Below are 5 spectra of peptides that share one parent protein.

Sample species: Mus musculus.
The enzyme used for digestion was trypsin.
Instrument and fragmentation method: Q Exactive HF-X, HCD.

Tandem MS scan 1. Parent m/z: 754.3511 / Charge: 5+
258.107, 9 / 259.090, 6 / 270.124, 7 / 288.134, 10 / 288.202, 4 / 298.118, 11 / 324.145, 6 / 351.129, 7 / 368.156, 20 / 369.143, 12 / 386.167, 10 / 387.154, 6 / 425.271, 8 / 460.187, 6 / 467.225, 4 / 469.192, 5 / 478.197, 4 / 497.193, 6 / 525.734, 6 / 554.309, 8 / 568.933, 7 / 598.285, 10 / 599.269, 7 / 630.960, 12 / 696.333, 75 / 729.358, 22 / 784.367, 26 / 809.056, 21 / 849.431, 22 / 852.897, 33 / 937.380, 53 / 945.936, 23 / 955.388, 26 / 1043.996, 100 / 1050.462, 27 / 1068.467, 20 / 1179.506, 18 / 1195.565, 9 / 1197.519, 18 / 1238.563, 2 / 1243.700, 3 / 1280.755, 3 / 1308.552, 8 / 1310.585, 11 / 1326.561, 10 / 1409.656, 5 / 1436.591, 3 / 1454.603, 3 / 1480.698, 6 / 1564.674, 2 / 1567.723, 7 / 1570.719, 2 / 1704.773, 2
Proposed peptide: EWAEHSSQLEEQQVPVWHSAVDTNMTGHEHIR
Estimated probability: 0.99
Also possible: -
Fragment assignments:
258.107, 9 "EQ internal" / 259.090, 6 "EE internal" / 270.124, 7 "?" / 288.134, 10 "a2" / 288.202, 4 "y2" / 298.118, 11 "b2-H2O" / 324.145, 6 "WH internal" / 351.129, 7 "?" / 368.156, 20 "EQQ-H2O internal" / 369.143, 12 "?" / 386.167, 10 "EQQ internal" / 387.154, 6 "?" / 425.271, 8 "?" / 460.187, 6 "?" / 467.225, 4 "?" / 469.192, 5 "b8-H2O²⁺" / 478.197, 4 "b8²⁺" / 497.193, 6 "?" / 525.734, 6 "b9-H2O²⁺" / 554.309, 8 "y4" / 568.933, 7 "y15³⁺" / 598.285, 10 "y10²⁺" / 599.269, 7 "b10²⁺" / 630.960, 12 "y16³⁺" / 696.333, 75 "y18³⁺" / 729.358, 22 "y19³⁺" / 784.367, 26 "y14²⁺" / 809.056, 21 "?" / 849.431, 22 "y7" / 852.897, 33 "y15²⁺" / 937.380, 53 "b8-H2O" / 945.936, 23 "y16²⁺" / 955.388, 26 "b8" / 1043.996, 100 "y18²⁺" / 1050.462, 27 "b9-H2O" / 1068.467, 20 "b9" / 1179.506, 18 "b10-H2O" / 1195.565, 9 "y10" / 1197.519, 18 "b10" / 1238.563, 2 "?" / 1243.700, 3 "?" / 1280.755, 3 "?" / 1308.552, 8 "b11-H2O" / 1310.585, 11 "y11" / 1326.561, 10 "b11" / 1409.656, 5 "y12" / 1436.591, 3 "b12-H2O" / 1454.603, 3 "b12" / 1480.698, 6 "y13" / 1564.674, 2 "b13-H2O" / 1567.723, 7 "y14" / 1570.719, 2 "?" / 1704.773, 2 "y15"

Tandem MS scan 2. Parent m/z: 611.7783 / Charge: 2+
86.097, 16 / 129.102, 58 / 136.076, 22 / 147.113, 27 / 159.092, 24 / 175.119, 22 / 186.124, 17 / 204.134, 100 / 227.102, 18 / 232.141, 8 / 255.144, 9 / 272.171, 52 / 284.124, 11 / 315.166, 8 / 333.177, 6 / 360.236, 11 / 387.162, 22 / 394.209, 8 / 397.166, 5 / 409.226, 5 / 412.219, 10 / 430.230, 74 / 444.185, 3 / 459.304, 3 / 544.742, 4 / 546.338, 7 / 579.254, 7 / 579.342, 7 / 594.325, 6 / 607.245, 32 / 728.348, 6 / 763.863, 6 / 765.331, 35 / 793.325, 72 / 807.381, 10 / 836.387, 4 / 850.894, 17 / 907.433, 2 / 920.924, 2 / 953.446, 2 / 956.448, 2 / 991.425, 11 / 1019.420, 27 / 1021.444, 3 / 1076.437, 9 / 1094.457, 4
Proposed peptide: RDDGYWPEGK
Estimated probability: 0.99
Also possible: -
Fragment assignments:
86.097, 16 "?" / 129.102, 58 "y1-H2O" / 136.076, 22 "immonium Y" / 147.113, 27 "y1" / 159.092, 24 "immonium W" / 175.119, 22 "?" / 186.124, 17 "y2-H2O" / 204.134, 100 "y2" / 227.102, 18 "PE internal" / 232.141, 8 "?" / 255.144, 9 "?" / 272.171, 52 "?" / 284.124, 11 "PEG internal" / 315.166, 8 "y3-H2O" / 333.177, 6 "y3" / 360.236, 11 "?" / 387.162, 22 "b3" / 394.209, 8 "?" / 397.166, 5 "b6²⁺" / 409.226, 5 "?" / 412.219, 10 "y4-H2O" / 430.230, 74 "y4" / 444.185, 3 "b4" / 459.304, 3 "?" / 544.742, 4 "?" / 546.338, 7 "?" / 579.254, 7 "a5" / 579.342, 7 "?" / 594.325, 6 "?" / 607.245, 32 "b5" / 728.348, 6 "?" / 763.863, 6 "?" / 765.331, 35 "a6" / 793.325, 72 "b6" / 807.381, 10 "?" / 836.387, 4 "y7" / 850.894, 17 "?" / 907.433, 2 "?" / 920.924, 2 "?" / 953.446, 2 "?" / 956.448, 2 "?" / 991.425, 11 "a8" / 1019.420, 27 "b8" / 1021.444, 3 "?" / 1076.437, 9 "b9" / 1094.457, 4 "?"

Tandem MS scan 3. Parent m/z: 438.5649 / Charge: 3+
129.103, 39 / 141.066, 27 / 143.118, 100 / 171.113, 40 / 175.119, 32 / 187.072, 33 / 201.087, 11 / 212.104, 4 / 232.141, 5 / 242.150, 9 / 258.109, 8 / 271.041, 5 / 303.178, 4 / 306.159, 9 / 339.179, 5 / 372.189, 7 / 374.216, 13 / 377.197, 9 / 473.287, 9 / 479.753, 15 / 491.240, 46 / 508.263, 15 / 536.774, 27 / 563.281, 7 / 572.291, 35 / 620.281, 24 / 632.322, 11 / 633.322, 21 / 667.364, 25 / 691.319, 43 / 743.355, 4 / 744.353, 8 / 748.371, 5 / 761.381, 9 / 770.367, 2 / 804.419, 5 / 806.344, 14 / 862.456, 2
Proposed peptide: GLAGGPGHGHVAAGR
Estimated probability: 0.99
Also possible: -
Fragment assignments:
129.103, 39 "?" / 141.066, 27 "?" / 143.118, 100 "a2" / 171.113, 40 "b2" / 175.119, 32 "y1" / 187.072, 33 "?" / 201.087, 11 "?" / 212.104, 4 "GGP internal" / 232.141, 5 "y2" / 242.150, 9 "b3" / 258.109, 8 "?" / 271.041, 5 "?" / 303.178, 4 "y3" / 306.159, 9 "?" / 339.179, 5 "?" / 372.189, 7 "?" / 374.216, 13 "y4" / 377.197, 9 "?" / 473.287, 9 "y5" / 479.753, 15 "y10²⁺" / 491.240, 46 "?" / 508.263, 15 "y11²⁺" / 536.774, 27 "y12²⁺" / 563.281, 7 "?" / 572.291, 35 "y13²⁺" / 620.281, 24 "?" / 632.322, 11 "?" / 633.322, 21 "?" / 667.364, 25 "y7" / 691.319, 43 "?" / 743.355, 4 "?" / 744.353, 8 "?" / 748.371, 5 "?" / 761.381, 9 "?" / 770.367, 2 "?" / 804.419, 5 "y8" / 806.344, 14 "?" / 862.456, 2 "?"
Likely co-fragmented peptide: ADAENAMR, 2+, precursor 439.20. Ions: b2 187.072, b3 258.109, y2 306.159, y3 377.197, y4 491.240, y5 620.281, y6 691.319, y7 806.344

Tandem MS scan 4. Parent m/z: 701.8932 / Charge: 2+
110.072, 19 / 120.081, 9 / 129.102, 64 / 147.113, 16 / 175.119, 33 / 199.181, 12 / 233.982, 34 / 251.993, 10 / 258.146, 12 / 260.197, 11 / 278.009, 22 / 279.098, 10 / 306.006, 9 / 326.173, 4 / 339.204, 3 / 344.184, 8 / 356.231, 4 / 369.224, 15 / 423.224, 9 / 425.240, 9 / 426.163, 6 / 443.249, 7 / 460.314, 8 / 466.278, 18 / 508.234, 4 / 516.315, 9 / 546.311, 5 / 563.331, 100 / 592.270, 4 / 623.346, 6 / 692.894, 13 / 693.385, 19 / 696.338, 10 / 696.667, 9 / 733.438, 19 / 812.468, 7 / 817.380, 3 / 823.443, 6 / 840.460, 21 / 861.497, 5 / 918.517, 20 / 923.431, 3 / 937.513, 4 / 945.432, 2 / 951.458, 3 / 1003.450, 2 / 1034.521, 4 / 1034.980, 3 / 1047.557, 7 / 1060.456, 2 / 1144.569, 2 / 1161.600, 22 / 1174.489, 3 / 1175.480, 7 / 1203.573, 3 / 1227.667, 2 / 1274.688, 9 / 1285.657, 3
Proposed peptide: KLNEGQGLPPPPR
Estimated probability: 0.99
Also possible: -
Fragment assignments:
110.072, 19 "?" / 120.081, 9 "?" / 129.102, 64 "?" / 147.113, 16 "?" / 175.119, 33 "y1" / 199.181, 12 "?" / 233.982, 34 "?" / 251.993, 10 "?" / 258.146, 12 "?" / 260.197, 11 "?" / 278.009, 22 "?" / 279.098, 10 "?" / 306.006, 9 "?" / 326.173, 4 "?" / 339.204, 3 "b3-NH3" / 344.184, 8 "?" / 356.231, 4 "b3" / 369.224, 15 "y3" / 423.224, 9 "?" / 425.240, 9 "?" / 426.163, 6 "?" / 443.249, 7 "?" / 460.314, 8 "?" / 466.278, 18 "y4" / 508.234, 4 "?" / 516.315, 9 "?" / 546.311, 5 "?" / 563.331, 100 "y5" / 592.270, 4 "?" / 623.346, 6 "?" / 692.894, 13 "parent-H2O²⁺" / 693.385, 19 "parent-NH3²⁺" / 696.338, 10 "?" / 696.667, 9 "?" / 733.438, 19 "y7" / 812.468, 7 "a8" / 817.380, 3 "?" / 823.443, 6 "?" / 840.460, 21 "b8" / 861.497, 5 "y8" / 918.517, 20 "y9" / 923.431, 3 "?" / 937.513, 4 "b9" / 945.432, 2 "?" / 951.458, 3 "?" / 1003.450, 2 "?" / 1034.521, 4 "?" / 1034.980, 3 "?" / 1047.557, 7 "y10" / 1060.456, 2 "?" / 1144.569, 2 "y11-NH3" / 1161.600, 22 "y11" / 1174.489, 3 "?" / 1175.480, 7 "?" / 1203.573, 3 "?" / 1227.667, 2 "?" / 1274.688, 9 "y12" / 1285.657, 3 "?"

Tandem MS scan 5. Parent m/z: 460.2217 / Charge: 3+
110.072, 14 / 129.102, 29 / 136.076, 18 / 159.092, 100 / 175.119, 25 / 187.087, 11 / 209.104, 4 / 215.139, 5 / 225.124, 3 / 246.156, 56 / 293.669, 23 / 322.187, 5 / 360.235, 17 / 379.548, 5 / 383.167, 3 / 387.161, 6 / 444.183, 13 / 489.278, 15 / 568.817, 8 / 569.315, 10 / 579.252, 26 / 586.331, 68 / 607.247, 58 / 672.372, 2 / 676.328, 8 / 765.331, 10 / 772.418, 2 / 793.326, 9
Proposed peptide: RDDGYWPEGKR
Estimated probability: 0.99
Also possible: -
Fragment assignments:
110.072, 14 "?" / 129.102, 29 "?" / 136.076, 18 "immonium Y" / 159.092, 100 "immonium W" / 175.119, 25 "y1" / 187.087, 11 "?" / 209.104, 4 "?" / 215.139, 5 "?" / 225.124, 3 "?" / 246.156, 56 "?" / 293.669, 23 "y5²⁺" / 322.187, 5 "?" / 360.235, 17 "y3" / 379.548, 5 "?" / 383.167, 3 "?" / 387.161, 6 "b3" / 444.183, 13 "b4" / 489.278, 15 "y4" / 568.817, 8 "?" / 569.315, 10 "?" / 579.252, 26 "a5" / 586.331, 68 "y5" / 607.247, 58 "b5" / 672.372, 2 "?" / 676.328, 8 "?" / 765.331, 10 "a6" / 772.418, 2 "?" / 793.326, 9 "b6"

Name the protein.
Scaffold attachment factor B2 (Safb2, Q80YR5).

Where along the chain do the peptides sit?
RDDGYWPEGK (780-789), RDDGYWPEGKR (780-790), KLNEGQGLPPPPR (871-883), EWAEHSSQLEEQQVPVWHSAVDTNMTGHEHIR (887-918), GLAGGPGHGHVAAGR (925-939).

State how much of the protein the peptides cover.
They account for 71 of the protein's 991 residues (7%).